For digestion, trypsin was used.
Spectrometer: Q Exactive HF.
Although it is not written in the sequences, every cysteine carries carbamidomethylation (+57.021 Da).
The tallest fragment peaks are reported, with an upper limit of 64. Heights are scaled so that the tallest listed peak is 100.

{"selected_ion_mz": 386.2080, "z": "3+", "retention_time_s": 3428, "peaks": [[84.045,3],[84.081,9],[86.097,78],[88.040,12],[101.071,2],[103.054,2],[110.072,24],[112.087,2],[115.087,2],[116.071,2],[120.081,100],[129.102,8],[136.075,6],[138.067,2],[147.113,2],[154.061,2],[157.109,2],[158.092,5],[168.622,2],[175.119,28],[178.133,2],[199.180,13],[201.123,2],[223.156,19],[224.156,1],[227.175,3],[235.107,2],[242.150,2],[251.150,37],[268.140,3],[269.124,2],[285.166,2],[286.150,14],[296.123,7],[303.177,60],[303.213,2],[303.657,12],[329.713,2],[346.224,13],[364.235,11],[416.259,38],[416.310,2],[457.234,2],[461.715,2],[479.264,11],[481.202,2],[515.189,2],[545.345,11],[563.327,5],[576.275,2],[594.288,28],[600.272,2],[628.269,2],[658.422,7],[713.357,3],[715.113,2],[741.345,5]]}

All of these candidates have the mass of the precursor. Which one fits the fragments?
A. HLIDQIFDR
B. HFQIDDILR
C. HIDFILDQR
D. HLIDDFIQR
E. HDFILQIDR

Chosen: D (HLIDDFIQR).

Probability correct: 99%
Peak annotations: y1 at 175.119, y2 at 303.177, y3 at 416.259, y4 at 563.327, b2 at 251.150, b3 at 364.235, b4 at 479.264, b5 at 594.288, b6 at 741.345, y1-18 at 157.109, y1-17 at 158.092, y2-18 at 285.166, y2-17 at 286.150, b3-18 at 346.224, b5-18 at 576.275, a2 at 223.156, a6 at 713.357, int. LI-28 at 199.180, int. LI at 227.175, int. IQ at 242.150, Q-17 immonium at 84.045, L/I immonium at 86.097, D immonium at 88.040, Q immonium at 101.071, H immonium at 110.072, R-17 immonium at 112.087, F immonium at 120.081